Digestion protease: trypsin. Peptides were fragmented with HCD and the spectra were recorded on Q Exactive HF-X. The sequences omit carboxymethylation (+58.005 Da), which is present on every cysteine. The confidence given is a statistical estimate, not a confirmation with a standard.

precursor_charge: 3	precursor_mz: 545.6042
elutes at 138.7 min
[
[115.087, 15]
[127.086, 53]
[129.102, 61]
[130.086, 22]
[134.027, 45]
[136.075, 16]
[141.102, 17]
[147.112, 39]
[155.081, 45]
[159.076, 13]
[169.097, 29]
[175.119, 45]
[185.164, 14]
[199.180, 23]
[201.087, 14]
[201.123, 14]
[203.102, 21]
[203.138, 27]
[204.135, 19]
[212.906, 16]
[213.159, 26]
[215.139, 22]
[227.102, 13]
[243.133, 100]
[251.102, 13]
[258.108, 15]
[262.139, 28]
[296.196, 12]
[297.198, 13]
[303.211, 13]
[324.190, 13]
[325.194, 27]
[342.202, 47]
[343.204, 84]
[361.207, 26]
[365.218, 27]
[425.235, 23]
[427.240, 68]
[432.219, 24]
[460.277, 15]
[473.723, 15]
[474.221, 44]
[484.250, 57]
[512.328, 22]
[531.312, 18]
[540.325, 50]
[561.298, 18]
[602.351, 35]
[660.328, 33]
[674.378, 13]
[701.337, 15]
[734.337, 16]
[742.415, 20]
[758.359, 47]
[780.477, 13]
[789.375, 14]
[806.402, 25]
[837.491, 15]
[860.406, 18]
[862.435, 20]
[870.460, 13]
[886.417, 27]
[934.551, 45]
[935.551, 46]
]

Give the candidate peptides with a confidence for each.
RAAQLCGAGM(ox)AAVVDK
Estimated confidence: 0.99

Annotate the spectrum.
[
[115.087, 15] unassigned
[127.086, 53] unassigned
[129.102, 61] y1-H2O
[130.086, 22] y1-NH3
[134.027, 45] unassigned
[136.075, 16] unassigned
[141.102, 17] unassigned
[147.112, 39] y1
[155.081, 45] unassigned
[159.076, 13] unassigned
[169.097, 29] unassigned
[175.119, 45] unassigned
[185.164, 14] unassigned
[199.180, 23] unassigned
[201.087, 14] unassigned
[201.123, 14] unassigned
[203.102, 21] unassigned
[203.138, 27] unassigned
[204.135, 19] unassigned
[212.906, 16] unassigned
[213.159, 26] unassigned
[215.139, 22] unassigned
[227.102, 13] unassigned
[243.133, 100] unassigned
[251.102, 13] unassigned
[258.108, 15] unassigned
[262.139, 28] y2
[296.196, 12] unassigned
[297.198, 13] unassigned
[303.211, 13] unassigned
[324.190, 13] unassigned
[325.194, 27] unassigned
[342.202, 47] unassigned
[343.204, 84] unassigned
[361.207, 26] y3
[365.218, 27] unassigned
[425.235, 23] unassigned
[427.240, 68] b4
[432.219, 24] unassigned
[460.277, 15] y4
[473.723, 15] unassigned
[474.221, 44] unassigned
[484.250, 57] unassigned
[512.328, 22] a5
[531.312, 18] y5
[540.325, 50] b5
[561.298, 18] unassigned
[602.351, 35] y6
[660.328, 33] unassigned
[674.378, 13] unassigned
[701.337, 15] b6
[734.337, 16] unassigned
[742.415, 20] unassigned
[758.359, 47] b7
[780.477, 13] unassigned
[789.375, 14] y8-NH3
[806.402, 25] y8
[837.491, 15] unassigned
[860.406, 18] unassigned
[862.435, 20] unassigned
[870.460, 13] y10-CH4SO
[886.417, 27] b9
[934.551, 45] unassigned
[935.551, 46] unassigned
]

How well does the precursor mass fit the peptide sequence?
From the calculated m/z, 545.6045, an error of -0.5 ppm follows.

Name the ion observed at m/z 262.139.
Assignment for m/z 262.139: y2, i.e. the last 2 residues (DK), charge 1+.